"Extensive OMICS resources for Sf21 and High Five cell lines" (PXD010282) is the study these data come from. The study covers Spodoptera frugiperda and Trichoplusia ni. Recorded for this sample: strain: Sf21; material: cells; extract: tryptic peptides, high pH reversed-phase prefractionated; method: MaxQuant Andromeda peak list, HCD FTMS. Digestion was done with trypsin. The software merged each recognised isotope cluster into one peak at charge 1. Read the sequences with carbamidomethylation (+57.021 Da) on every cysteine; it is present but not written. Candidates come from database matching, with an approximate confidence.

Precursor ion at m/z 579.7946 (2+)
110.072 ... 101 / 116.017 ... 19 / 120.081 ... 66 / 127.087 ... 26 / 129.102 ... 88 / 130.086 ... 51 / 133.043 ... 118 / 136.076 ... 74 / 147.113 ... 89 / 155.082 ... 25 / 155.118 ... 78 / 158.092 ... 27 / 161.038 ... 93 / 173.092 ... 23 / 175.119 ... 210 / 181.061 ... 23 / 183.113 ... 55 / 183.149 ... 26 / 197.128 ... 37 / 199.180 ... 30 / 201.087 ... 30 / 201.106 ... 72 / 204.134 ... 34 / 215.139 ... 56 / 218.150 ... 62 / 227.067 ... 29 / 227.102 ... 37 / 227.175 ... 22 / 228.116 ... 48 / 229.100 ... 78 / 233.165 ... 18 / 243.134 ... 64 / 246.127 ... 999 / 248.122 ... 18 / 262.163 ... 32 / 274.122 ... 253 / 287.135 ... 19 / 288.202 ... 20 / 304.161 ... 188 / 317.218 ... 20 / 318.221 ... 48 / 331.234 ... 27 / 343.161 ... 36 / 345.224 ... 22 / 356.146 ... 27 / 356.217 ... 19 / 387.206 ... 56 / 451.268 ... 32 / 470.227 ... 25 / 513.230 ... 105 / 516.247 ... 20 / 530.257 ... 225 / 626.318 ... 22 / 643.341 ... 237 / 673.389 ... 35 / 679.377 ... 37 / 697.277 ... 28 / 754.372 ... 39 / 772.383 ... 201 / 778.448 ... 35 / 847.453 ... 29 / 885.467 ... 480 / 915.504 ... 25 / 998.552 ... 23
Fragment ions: 175.12 (y1), 304.16 (y2), 530.26 (y4), 643.34 (y5), 772.38 (y6), 885.47 (y7), 998.55 (y8), 274.12 (b2), 387.21 (b3), 516.25 (b4), 158.09 (y1-NH3), 287.14 (y2-NH3), 513.23 (y4-NH3), 626.32 (y5-NH3), 754.37 (y6-H2O), 133.04 (a1), 246.13 (a2), 199.18 (internal IL-CO), 215.14 (internal LE-CO), 227.10 (internal PE), 227.18 (internal IL), 243.13 (internal LE), 356.15 (internal PEE), 356.22 (internal ILE)
Call: CILELPEER
Estimated confidence: high
Also possible: none close
Mods: only the fixed ones
Molecular formula: C49H83N13O17S
Bond coverage: 7 of 8
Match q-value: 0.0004
Precursor neutral mass: 1157.575 Da
Residues the ladder does not order: P6-E7